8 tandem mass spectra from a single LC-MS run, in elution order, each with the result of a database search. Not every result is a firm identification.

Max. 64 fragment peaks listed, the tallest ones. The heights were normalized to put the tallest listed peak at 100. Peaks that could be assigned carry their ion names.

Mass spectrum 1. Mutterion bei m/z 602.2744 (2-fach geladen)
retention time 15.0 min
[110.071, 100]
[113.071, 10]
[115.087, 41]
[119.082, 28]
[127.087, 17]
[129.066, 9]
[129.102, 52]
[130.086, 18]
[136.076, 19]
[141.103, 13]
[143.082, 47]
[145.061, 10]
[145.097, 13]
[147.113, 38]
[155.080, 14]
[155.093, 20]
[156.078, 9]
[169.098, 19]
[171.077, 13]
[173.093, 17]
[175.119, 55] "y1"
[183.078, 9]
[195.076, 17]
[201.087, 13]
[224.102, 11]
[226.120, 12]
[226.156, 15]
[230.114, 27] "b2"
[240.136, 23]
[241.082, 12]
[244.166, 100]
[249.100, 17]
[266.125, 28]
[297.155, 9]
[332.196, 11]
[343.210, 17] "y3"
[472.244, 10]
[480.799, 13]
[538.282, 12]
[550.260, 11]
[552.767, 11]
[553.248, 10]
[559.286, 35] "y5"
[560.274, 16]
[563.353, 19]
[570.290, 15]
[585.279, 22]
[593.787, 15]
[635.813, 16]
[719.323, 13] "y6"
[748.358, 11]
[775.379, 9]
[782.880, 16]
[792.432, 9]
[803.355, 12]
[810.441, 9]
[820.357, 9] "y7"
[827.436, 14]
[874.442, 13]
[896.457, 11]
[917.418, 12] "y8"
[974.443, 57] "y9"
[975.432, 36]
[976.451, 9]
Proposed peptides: {"TQGPTC(cam)SEPAR": "99%"}

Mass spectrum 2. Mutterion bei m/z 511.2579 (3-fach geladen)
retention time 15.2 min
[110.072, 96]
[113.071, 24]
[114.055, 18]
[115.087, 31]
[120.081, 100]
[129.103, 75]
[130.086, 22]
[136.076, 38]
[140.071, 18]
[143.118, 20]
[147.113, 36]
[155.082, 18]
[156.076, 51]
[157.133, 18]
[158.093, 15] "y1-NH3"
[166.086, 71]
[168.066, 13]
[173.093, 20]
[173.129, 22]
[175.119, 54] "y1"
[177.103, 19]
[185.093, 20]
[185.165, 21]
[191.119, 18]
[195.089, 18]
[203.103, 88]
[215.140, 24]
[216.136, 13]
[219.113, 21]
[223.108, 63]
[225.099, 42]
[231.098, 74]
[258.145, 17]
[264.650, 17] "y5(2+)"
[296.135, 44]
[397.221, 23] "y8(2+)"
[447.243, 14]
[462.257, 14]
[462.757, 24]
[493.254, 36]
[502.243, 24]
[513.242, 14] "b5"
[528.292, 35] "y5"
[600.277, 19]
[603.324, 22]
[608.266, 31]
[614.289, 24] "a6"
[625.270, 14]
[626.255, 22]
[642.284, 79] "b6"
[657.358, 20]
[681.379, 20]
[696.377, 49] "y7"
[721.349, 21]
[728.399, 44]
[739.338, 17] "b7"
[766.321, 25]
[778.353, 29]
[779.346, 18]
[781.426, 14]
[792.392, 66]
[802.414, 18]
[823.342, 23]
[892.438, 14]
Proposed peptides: {"RPGDSEPPPAPGAQR": "90%"}

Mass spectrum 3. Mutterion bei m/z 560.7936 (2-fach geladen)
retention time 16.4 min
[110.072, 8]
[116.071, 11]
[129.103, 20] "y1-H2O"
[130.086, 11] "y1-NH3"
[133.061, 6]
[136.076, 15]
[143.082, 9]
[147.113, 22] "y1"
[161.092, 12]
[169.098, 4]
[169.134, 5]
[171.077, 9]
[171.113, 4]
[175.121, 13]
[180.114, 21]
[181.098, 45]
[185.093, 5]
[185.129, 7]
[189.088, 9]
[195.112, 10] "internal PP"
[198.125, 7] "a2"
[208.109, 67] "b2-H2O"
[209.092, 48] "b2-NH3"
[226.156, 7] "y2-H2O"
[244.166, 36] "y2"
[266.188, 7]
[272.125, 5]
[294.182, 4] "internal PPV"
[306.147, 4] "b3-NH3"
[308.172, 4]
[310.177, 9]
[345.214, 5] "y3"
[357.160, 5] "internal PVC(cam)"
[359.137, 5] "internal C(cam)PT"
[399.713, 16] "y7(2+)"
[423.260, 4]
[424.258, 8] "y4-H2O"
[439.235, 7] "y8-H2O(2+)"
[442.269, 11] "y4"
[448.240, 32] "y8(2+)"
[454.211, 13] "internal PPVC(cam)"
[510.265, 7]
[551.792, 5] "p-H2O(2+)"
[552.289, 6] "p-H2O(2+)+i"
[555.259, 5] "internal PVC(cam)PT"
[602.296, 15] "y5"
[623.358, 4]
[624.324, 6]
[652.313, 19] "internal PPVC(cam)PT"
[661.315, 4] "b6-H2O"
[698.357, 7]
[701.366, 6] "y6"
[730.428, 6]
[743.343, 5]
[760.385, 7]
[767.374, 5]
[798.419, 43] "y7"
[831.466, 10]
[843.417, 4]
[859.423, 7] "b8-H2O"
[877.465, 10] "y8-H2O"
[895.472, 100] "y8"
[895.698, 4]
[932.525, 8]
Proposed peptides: {"QPPPVC(cam)PTPK": "99%"}

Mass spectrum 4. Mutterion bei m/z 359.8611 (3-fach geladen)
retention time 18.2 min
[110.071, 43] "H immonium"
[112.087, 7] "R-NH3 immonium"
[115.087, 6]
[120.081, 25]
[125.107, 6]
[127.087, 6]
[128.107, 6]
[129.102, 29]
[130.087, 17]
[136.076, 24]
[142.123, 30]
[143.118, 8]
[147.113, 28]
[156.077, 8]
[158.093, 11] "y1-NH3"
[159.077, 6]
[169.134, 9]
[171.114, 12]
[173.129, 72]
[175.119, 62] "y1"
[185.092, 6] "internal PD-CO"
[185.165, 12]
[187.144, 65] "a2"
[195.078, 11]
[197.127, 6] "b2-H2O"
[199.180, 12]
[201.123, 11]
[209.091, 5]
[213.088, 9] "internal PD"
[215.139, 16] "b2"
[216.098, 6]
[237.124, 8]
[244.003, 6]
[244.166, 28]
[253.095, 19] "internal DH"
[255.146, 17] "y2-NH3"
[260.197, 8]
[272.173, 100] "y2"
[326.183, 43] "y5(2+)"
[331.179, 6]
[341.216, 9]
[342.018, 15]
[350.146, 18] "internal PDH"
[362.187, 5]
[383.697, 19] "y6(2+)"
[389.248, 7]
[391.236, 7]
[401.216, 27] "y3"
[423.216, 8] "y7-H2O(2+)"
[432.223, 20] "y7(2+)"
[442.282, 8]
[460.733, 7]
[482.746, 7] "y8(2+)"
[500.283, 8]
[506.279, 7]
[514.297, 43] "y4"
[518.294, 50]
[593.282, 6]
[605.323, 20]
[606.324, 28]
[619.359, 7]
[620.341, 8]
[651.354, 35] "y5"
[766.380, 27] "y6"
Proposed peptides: {"ITPDHLEPR": "99%"}

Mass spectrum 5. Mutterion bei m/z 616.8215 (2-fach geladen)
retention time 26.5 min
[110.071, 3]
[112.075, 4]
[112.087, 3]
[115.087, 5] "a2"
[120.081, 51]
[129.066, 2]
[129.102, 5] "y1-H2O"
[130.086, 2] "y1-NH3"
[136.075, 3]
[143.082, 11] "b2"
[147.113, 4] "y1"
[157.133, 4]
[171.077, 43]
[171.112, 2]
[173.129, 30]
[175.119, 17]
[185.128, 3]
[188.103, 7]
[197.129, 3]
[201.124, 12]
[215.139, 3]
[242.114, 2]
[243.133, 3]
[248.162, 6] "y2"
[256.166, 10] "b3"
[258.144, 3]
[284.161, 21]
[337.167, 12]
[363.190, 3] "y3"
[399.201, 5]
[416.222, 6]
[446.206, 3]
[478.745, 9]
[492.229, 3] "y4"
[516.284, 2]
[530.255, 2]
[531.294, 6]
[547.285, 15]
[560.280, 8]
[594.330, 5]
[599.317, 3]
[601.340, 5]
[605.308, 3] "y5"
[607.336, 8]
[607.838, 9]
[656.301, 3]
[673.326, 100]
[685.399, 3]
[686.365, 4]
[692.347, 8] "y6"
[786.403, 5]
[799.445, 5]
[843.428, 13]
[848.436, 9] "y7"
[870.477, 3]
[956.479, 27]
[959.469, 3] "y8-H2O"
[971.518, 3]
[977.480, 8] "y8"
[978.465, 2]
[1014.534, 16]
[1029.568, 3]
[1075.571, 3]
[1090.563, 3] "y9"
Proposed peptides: {"AALEK(fo)SLEDTK": "40%"}

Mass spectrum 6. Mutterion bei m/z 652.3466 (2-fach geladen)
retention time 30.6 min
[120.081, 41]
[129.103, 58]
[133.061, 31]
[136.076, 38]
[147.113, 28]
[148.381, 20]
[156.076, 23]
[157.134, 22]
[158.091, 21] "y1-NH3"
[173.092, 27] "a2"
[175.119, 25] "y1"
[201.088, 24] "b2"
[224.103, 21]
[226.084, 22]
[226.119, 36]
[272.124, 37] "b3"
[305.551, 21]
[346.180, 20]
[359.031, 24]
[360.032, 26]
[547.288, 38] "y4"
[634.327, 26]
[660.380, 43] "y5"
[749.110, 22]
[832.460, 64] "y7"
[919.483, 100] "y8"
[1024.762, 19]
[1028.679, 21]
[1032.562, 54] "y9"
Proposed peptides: {"EAALSTALSEK(fo)R": "75%", "EAALSTALS(fo)EKR": "15%"}
The peaks do not settle the modification site.

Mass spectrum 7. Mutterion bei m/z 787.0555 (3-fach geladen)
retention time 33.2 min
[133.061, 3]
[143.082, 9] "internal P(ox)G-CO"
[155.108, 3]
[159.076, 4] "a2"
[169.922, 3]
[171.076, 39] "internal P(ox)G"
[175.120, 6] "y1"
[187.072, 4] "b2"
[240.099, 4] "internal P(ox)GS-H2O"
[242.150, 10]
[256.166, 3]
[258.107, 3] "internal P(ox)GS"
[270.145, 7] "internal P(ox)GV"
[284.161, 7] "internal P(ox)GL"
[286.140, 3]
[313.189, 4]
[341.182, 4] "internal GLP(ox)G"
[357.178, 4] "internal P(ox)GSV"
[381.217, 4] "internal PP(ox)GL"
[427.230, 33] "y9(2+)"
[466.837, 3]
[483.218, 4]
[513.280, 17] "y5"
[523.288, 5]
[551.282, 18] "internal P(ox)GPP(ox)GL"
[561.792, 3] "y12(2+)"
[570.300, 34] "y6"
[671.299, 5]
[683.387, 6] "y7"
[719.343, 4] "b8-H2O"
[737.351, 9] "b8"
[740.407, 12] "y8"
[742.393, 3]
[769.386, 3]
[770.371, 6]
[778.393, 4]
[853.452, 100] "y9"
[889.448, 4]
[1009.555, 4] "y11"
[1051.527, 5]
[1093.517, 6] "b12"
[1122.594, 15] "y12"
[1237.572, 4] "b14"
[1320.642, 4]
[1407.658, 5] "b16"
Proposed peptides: {"GEP(ox)GPP(ox)GLP(ox)GSVGSP(ox)GVP(ox)GIGPP(ox)GAR": "35%"}

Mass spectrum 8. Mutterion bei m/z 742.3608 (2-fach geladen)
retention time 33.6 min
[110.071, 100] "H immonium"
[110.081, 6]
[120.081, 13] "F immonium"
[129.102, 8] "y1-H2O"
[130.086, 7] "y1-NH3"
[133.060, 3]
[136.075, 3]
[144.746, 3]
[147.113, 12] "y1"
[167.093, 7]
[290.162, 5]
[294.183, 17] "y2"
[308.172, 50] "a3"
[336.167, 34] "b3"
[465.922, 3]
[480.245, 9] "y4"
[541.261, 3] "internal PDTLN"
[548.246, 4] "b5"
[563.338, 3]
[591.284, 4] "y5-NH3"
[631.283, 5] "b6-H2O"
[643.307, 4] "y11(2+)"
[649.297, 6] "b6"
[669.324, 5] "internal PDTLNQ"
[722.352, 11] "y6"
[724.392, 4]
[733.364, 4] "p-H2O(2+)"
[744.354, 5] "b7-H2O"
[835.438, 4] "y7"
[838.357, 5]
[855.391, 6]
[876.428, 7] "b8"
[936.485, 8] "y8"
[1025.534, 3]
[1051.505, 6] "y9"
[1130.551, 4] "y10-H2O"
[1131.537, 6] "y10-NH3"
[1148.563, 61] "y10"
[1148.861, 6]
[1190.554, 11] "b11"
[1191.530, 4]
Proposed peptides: {"(fo)-LGHPDTLNQGEFK": "85%"}

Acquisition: organism=Homo sapiens. The sample: material: laser-microdissected glomeruli from FFPE kidney biopsy. The protease here was trypsin. MS instrument: Orbitrap Fusion Lumos | fragmentation: HCD.